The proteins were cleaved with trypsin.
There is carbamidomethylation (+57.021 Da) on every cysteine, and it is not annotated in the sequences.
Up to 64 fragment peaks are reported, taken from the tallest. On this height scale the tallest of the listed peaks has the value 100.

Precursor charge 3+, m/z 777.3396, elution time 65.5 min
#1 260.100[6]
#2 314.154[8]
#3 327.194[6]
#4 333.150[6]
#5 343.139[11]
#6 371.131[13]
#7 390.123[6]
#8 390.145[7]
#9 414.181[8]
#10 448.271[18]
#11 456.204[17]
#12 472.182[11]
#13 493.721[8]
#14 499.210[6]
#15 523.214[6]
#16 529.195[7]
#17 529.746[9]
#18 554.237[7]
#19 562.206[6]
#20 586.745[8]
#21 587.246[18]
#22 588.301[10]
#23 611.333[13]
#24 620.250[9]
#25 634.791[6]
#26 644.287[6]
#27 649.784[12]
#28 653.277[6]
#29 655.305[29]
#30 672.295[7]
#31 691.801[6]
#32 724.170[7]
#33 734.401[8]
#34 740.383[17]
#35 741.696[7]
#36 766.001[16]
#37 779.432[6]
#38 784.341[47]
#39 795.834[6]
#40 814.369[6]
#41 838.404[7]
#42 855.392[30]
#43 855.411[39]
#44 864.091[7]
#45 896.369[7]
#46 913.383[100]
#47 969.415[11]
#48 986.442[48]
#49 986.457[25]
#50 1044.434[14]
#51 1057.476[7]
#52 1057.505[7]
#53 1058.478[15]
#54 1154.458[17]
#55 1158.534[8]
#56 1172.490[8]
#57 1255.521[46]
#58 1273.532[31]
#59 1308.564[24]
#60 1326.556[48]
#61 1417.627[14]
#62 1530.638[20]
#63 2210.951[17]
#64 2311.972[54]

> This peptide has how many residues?
Residues: 20.

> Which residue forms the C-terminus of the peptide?
The residue is lysine (K).

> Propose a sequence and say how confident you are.
  TPQEAQEEMQTAMDEYLSTK - 0.99

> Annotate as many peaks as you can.
448.271: y4, 456.204: b4, 493.721: y8++, 611.333: y5, 634.791: y11-H2O++, 655.305: b6, 740.383: y6, 784.341: b7, 855.411: y7, 896.369: b8-NH3, 913.383: b8, 969.415: y8-NH3, 986.457: y8, 1044.434: b9, 1057.476: y9, 1154.458: b10-H2O, 1158.534: y10, 1172.490: b10, 1255.521: b11-H2O, 1273.532: b11, 1326.556: b12-H2O, 1417.627: y12, 2210.951: y19-H2O

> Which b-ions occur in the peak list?
b4, b6, b7, b8, b9, b10 and b11.

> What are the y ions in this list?
y4, y5, y6, y7, y8, y9, y10 and y12.

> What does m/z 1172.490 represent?
m/z 1172.490 is due to b10, that is, the first 10 residues (TPQEAQEEMQ), charge 1+.